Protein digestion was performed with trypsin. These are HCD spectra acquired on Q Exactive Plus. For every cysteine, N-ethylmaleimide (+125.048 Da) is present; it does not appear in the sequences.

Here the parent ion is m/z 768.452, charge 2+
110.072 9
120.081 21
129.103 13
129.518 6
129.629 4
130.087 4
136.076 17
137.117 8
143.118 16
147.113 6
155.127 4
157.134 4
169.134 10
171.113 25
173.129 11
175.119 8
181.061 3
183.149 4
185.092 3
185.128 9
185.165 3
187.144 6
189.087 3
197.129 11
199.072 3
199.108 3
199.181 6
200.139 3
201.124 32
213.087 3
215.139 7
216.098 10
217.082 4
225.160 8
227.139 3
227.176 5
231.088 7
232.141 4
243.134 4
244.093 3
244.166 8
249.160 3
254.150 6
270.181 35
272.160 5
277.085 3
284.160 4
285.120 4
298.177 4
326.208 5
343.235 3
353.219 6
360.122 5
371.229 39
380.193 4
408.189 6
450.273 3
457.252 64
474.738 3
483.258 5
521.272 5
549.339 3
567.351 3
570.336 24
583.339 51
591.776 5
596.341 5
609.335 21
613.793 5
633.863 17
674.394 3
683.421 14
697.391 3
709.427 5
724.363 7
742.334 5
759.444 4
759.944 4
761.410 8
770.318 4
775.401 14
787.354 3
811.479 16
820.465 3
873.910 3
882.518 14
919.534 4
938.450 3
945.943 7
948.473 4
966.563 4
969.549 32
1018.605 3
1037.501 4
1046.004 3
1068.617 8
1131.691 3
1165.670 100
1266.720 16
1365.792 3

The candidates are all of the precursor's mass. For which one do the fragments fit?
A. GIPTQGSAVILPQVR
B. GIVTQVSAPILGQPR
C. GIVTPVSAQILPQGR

C, namely GIVTPVSAQILPQGR. Matched b and y ion counts: 3 for A, 13 for B and 19 for C.

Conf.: 99%
Annotated peaks: 143.118 = a2, 169.134 = internal-PV-CO, 171.113 = b2, 173.129 = internal-VT-CO, 175.119 = y1, 197.129 = internal-PV, 199.108 = internal-TP, 199.181 = internal-IL-CO, 201.124 = internal-VT, 227.176 = internal-IL, 232.141 = y2, 270.181 = b3, 284.160 = internal-PVS, 298.177 = internal-VTP, 343.235 = a4, 353.219 = b4-H2O, 371.229 = b4, 450.273 = b5-H2O, 457.252 = y4, 483.258 = internal-PVSAQ, 549.339 = b6-H2O, 567.351 = b6, 570.336 = y5, 583.339 = y11++, 596.341 = internal-PVSAQI, 633.863 = y12++, 674.394 = y13-H2O++, 683.421 = y6, 759.444 = prec-H2O++, 759.944 = prec-NH3++, 811.479 = y7, 882.518 = y8, 966.563 = b10, 969.549 = y9, 1068.617 = y10, 1165.670 = y11, 1266.720 = y12, 1365.792 = y13